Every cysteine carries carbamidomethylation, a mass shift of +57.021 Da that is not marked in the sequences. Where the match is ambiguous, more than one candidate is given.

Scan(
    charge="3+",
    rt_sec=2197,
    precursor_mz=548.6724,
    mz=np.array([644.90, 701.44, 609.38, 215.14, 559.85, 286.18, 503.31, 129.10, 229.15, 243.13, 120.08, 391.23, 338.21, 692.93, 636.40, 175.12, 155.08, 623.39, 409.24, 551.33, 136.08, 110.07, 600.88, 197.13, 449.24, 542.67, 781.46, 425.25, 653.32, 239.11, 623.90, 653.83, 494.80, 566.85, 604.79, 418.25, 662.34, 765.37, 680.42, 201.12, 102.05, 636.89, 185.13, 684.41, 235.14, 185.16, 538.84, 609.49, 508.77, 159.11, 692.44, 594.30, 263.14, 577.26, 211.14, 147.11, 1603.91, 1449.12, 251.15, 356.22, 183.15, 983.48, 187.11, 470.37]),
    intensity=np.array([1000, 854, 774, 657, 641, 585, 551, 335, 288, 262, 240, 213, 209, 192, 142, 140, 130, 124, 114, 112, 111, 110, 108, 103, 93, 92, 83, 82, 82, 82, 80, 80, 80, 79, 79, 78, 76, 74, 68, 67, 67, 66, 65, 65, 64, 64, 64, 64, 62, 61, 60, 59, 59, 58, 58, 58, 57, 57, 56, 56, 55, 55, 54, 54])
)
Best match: EILAVLGLPGRPRPR
Probability correct: 99%
Formula: C74H130N24O18
Precursor mass error: -2.5 ppm
Backbone bonds with an ion: 7 of 14
Fragment annotation:
a1: 102.05
int PG: 155.08
y1: 175.12
int LP-CO: 183.15
int LA: 185.13
int LP: 211.14
a2: 215.14
b2: 243.13
b3-H2O: 338.21
b3: 356.22
b4-H2O: 409.24
y7^2: 418.25
y9-NH3^2: 494.80
y9^2: 503.31
precursor-H2O^3: 542.67
y10^2: 559.85
y11^2: 609.38
y12^2: 644.90
y13-NH3^2: 692.93
y13^2: 701.44

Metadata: Conditions of this sample: run type: standard. Fragmentation technique: HCD. Origin: chemical peptide synthesis.